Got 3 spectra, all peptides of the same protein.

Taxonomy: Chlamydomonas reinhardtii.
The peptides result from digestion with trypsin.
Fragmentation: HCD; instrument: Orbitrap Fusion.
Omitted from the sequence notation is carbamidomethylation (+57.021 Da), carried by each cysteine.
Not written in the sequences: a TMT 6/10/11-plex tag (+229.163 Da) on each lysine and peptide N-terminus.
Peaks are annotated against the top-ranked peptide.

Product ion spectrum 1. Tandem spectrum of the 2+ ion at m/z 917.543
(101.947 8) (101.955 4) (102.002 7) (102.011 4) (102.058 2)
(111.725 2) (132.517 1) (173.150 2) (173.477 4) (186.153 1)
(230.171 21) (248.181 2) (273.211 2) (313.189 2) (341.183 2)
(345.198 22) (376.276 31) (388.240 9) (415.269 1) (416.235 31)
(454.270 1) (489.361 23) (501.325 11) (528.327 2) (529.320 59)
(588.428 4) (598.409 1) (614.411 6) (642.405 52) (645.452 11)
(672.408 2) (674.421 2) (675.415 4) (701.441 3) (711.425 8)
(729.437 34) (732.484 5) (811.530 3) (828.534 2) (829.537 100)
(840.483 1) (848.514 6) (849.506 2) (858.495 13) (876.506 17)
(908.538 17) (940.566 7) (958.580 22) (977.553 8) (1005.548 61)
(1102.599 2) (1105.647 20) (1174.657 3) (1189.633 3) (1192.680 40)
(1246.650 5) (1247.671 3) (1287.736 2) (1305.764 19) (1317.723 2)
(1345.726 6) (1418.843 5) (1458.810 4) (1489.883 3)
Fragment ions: 376.276 y1, 489.361 y2, 588.428 y3, 645.452 y4, 732.484 y5, 829.537 y6, 415.269 y6²⁺, 958.580 y7, 1105.647 y8, 1192.680 y9, 1305.764 y10, 1418.843 y11, 1489.883 y12, 345.198 b1, 416.235 b2, 529.320 b3, 642.405 b4, 729.437 b5, 876.506 b6, 1005.548 b7, 1102.599 b8, 1189.633 b9, 1246.650 b10, 1345.726 b11, 1458.810 b12, 811.530 y6-H2O, 940.566 y7-H2O, 711.425 b5-H2O, 858.495 b6-H2O, 388.240 a2, 501.325 a3, 614.411 a4, 701.441 a5, 848.514 a6, 977.553 a7, 1317.723 a11, 908.538 parent-H2O²⁺, 341.183 internal-PSGV, 454.270 internal-PSGVL, 230.171 tag ion
Likeliest peptide: DALLSFEPSGVLK
Confidence: 99%

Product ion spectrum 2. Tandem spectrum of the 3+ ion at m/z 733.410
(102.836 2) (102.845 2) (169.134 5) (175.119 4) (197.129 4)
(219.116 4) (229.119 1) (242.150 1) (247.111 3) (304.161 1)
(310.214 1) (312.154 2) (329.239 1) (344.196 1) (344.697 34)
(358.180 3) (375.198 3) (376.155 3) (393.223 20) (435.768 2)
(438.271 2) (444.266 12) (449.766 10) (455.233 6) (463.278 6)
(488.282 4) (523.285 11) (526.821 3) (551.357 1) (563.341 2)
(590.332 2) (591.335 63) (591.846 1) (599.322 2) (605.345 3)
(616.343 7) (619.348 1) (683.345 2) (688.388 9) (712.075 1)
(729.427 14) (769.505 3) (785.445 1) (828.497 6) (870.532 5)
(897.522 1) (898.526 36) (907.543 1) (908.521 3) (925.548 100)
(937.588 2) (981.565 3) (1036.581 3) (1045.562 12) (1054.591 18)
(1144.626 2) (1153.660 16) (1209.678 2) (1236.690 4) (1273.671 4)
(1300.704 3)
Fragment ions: 175.119 y1, 304.161 y2, 375.198 y3, 488.282 y4, 616.343 y5, 729.427 y6, 828.497 y7, 925.548 y8, 463.278 y8²⁺, 1054.591 y9, 1153.660 y10, 1300.704 y11, 329.239 b1, 444.266 b2, 591.335 b3, 688.388 b4, 785.445 b5, 898.526 b6, 1045.562 b7, 1144.626 b8, 1273.671 b9, 599.322 y5-NH3, 907.543 y8-H2O, 908.521 y8-NH3, 1036.581 y9-H2O, 1236.690 y11-CH4SO, 981.565 b7-CH4SO, 1209.678 b9-CH4SO, 563.341 a3, 870.532 a6, 712.075 parent-CH4SO³⁺, 169.134 internal-PV-CO, 197.129 internal-PV, 219.116 internal-M(ox)V-CO, 229.119 internal-VE, 242.150 internal-LQ, 247.111 internal-M(ox)V, 310.214 internal-PVL, 358.180 internal-PLM(ox), 376.155 internal-M(ox)VE, 438.271 internal-PVLQ, 455.233 internal-PPLM(ox), 551.357 internal-PVLQL, 683.345 internal-PPLM(ox)VE
Likeliest peptide: VDFPPLM(ox)VEPVLQLAER
Confidence: 99%

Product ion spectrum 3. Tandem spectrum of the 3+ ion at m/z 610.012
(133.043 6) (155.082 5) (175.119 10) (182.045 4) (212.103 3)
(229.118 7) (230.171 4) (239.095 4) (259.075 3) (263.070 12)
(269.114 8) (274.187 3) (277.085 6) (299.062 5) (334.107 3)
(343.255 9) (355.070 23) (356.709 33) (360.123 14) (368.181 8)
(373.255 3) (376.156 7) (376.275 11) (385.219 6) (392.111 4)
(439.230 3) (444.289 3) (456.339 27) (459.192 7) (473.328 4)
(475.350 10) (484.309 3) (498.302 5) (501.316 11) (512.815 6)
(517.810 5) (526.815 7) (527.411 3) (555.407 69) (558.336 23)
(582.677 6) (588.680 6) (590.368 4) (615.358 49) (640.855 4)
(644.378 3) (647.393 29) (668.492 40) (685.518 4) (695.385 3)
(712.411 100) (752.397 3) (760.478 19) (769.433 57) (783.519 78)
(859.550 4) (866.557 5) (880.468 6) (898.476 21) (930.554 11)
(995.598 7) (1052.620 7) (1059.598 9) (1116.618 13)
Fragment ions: 175.119 y1, 274.187 y2, 373.255 y3, 444.289 y4, 501.316 y5, 558.336 y6, 615.358 y7, 712.411 y8, 356.709 y8²⁺, 769.433 y9, 385.219 y9²⁺, 898.476 y10, 343.255 b1, 456.339 b2, 555.407 b3, 668.492 b4, 783.519 b5, 930.554 b6, 1059.598 b7, 1116.618 b8, 695.385 y8-NH3, 880.468 y10-H2O, 866.557 b6-CH4SO, 995.598 b7-CH4SO, 1052.620 b8-CH4SO, 527.411 a3, 588.680 parent-CH4SO³⁺, 155.082 internal-GP, 212.103 internal-GPG, 229.118 internal-LD, 259.075 internal-M(ox)E-H2O, 263.070 internal-DM(ox), 277.085 internal-M(ox)E, 334.107 internal-M(ox)EG, 376.156 internal-LDM(ox), 392.111 internal-DM(ox)E, 439.230 internal-PGGGAV, 230.171 tag ion
Likeliest peptide: LLVLDM(ox)EGPGGGAVVR
Confidence: 99%

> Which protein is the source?
BTB domain-containing protein (CHLRE_03g174200v5, A0A2K3DX97).

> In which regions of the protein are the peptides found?
DALLSFEPSGVLK (96-108), LLVLDMEGPGGGAVVR (263-278), VDFPPLMVEPVLQLAER (451-467).

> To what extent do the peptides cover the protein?
6% of the protein: 46 of 801 residues.